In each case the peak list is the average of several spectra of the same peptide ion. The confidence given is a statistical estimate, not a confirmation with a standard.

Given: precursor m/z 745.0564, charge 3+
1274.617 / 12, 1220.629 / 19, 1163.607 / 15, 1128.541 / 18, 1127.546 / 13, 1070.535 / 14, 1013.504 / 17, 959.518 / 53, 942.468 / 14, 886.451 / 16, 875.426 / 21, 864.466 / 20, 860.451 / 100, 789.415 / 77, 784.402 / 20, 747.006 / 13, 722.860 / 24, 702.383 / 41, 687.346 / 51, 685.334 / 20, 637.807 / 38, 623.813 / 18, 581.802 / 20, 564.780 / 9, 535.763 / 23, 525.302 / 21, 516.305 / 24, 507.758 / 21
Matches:
1. TRPAVC[+57.0215]VTGAGGFVASWLVER [very high]
Theoretical neutral mass: 2232.1474 Da; Bonds covered: 12 of 20
Assignments:
1274.617 / 12 (b13), 1220.629 / 19 (y11), 1163.607 / 15 (y10), 1128.541 / 18 (b12 13C), 1127.546 / 13 (b12), 1070.535 / 14 (b11), 1013.504 / 17 (b10), 959.518 / 53 (y8), 942.468 / 14 (b9), 886.451 / 16 (n/a), 875.426 / 21 (n/a), 864.466 / 20 (n/a), 860.451 / 100 (y7), 789.415 / 77 (y6), 784.402 / 20 (b7), 747.006 / 13 (n/a), 722.860 / 24 (b15^2), 702.383 / 41 (y5), 687.346 / 51 (b14^2), 685.334 / 20 (b6), 637.807 / 38 (b13^2), 623.813 / 18 (n/a), 581.802 / 20 (n/a), 564.780 / 9 (n/a), 535.763 / 23 (b11^2), 525.302 / 21 (b5), 516.305 / 24 (y4), 507.758 / 21 (n/a)

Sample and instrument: The sample is from Zea mays. Fragmentation = CID.